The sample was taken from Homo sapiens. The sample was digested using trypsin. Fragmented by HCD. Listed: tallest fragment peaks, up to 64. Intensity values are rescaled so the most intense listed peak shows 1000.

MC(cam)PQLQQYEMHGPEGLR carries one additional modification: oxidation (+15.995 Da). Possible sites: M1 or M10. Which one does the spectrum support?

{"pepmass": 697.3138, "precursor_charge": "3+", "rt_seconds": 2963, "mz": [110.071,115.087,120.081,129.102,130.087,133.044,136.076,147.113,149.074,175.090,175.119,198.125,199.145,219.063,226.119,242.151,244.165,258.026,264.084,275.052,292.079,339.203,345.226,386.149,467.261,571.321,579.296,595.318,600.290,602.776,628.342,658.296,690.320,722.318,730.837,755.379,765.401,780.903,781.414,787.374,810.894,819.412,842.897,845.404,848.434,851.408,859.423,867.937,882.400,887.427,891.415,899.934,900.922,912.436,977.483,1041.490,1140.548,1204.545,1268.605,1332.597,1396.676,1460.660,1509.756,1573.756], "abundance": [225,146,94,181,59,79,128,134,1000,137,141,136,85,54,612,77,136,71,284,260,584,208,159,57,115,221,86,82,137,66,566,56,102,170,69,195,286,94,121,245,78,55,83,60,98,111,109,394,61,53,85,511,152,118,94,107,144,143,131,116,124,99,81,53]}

Position of the modification: M10. Written out: MC(cam)PQLQQYEM(ox)HGPEGLR. Looking at b2 at 292.079, y13^2+ at 787.374 and y15^2+ at 899.934, the match is with M10, not with M1.

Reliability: very high
Peak identities:
- H immonium, 110.071
- C(cam) immonium, 133.044
- Y immonium, 136.076
- y1, 175.119
- int. PQ-28, 198.125
- int. PQ, 226.119
- int. QL, 242.151
- a2, 264.084
- b2, 292.079
- int. PQL, 339.203
- y3, 345.226
- int. C(cam)PQ, 386.149
- int. PQLQ, 467.261
- y5, 571.321
- int. PQLQQ, 595.318
- y15^3+, 600.290
- y10^2+, 602.776
- y6, 628.342
- y11-17^2+, 658.296
- y12-17^2+, 722.318
- y12^2+, 730.837
- y13-64^2+, 755.379
- y7, 765.401
- y13^2+, 787.374
- y14-64^2+, 819.412
- y14-17^2+, 842.897
- y8-64, 848.434
- y14^2+, 851.408
- y15-64^2+, 867.937
- y15-17^2+, 891.415
- y15^2+, 899.934
- y8, 912.436
- y9-64, 977.483
- y9, 1041.490
- y10-64, 1140.548
- y10, 1204.545
- y11-64, 1268.605
- y11, 1332.597
- y12, 1460.660
- y13-64, 1509.756
- y13, 1573.756